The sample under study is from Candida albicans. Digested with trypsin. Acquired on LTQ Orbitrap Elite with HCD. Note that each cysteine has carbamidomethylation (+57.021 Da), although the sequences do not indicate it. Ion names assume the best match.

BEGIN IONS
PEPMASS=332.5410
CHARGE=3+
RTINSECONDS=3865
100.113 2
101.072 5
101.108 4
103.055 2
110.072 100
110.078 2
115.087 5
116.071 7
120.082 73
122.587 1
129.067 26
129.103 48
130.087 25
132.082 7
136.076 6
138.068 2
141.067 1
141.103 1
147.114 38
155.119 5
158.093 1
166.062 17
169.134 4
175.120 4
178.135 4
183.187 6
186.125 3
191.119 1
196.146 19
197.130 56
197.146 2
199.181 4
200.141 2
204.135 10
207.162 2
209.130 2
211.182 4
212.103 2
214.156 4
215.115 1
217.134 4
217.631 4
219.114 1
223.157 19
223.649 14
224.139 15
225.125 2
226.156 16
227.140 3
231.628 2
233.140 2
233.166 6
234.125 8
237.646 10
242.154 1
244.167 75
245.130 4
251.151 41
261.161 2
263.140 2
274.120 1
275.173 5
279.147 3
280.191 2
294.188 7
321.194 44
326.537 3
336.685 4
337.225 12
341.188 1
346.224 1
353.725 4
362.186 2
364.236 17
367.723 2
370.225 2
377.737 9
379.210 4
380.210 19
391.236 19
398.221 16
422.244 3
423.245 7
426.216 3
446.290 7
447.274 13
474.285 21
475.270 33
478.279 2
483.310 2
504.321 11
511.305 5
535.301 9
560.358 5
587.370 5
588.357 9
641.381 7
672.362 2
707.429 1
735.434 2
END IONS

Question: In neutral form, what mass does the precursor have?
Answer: The neutral mass is 994.601 Da, from (m/z − 1.00728) × 3.

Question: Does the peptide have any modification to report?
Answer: Modifications to report: none.

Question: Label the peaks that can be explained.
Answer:
immonium H: 110.072
y2: 244.167
immonium F: 120.082
y1-H2O: 129.103
y5++: 321.194
int IH: 251.151
y1: 147.114
b4-NH3: 475.270
y1-NH3: 130.087
b4-H2O: 474.285
int IH-CO: 223.157
y3: 391.236
int IIH: 364.236
y2-H2O: 226.156
int HLF: 398.221
b2-H2O: 224.139
b3-H2O: 337.225
y4: 504.321
b4-H2O++: 237.646
y6++: 377.737
b5-NH3: 588.357
b5-H2O++: 294.188
y5: 641.381
int LF-CO: 233.166
b5-H2O: 587.370
a1: 101.072
int IHLF: 511.305
a2: 214.156
immonium K: 101.108
int FP-CO: 217.134
int FP: 245.130
y2-NH3: 227.140
prec-H2O+++: 326.537
int LF: 261.161
b2-NH3: 225.125
b6-H2O++: 367.723
b2: 242.154
y2++: 122.587

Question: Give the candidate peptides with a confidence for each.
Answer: QIIHLFPK 99%